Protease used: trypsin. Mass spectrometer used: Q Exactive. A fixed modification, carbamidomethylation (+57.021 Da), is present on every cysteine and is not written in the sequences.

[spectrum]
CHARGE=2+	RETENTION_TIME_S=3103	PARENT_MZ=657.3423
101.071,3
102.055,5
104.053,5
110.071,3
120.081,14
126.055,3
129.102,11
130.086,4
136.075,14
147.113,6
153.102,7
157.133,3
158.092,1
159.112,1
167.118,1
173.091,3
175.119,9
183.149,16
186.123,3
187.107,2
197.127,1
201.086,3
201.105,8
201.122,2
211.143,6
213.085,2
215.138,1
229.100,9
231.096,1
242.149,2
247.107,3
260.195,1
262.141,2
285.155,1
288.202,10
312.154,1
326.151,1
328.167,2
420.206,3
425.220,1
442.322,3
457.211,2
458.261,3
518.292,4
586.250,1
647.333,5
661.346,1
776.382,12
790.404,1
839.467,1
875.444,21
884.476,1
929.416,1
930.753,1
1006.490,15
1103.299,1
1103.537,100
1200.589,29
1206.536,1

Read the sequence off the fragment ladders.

Since the precursor at m/z 657.3423 has charge 2+, its neutral mass is 1312.670 Da.

y series, read from the C-terminus, beginning at water plus a proton (19.018):
y1 175.119: +156.101 = R
y2 288.202: +113.083 = L/I
y4 518.292: +230.090 = possibly E + T, or M + V (order not shown)
y5 647.333: +129.041 = E
y6 776.382: +129.049 = E
y7 875.444: +99.062 = V
y8 1006.490: +131.046 = M
y9 1103.537: +97.047 = P
y10 1200.589: +97.052 = P
From the end of the y ladder to the whole peptide (MH+): 113.09 = L/I

These steps get as far as LPPMVEE<gap 230.090>LR, leaving the gaps open. Read L as L or I.

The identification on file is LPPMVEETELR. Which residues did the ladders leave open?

TE accounts for the 230.090 gap (calc. 230.090).
The whole peptide comes to 1312.670 Da, against 1312.670 measured.

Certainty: near certain, 99%
Peak assignments: y9 = 1103.537; y10 = 1200.589; y7 = 875.444; a2 = 183.149; y8 = 1006.490; y6 = 776.382; y2 = 288.202; y1 = 175.119; int. PM = 229.100; int. PM-CO = 201.105; b2 = 211.143; y5 = 647.333; imm E = 102.055; imm M = 104.053; y4 = 518.292; int. ET-H2O = 213.085; int. PMV = 328.167; int. PMVE = 457.211; y1-NH3 = 158.092; int. PPMV = 425.220; int. ET = 231.096; int. PMVEE = 586.250; int. PPM = 326.151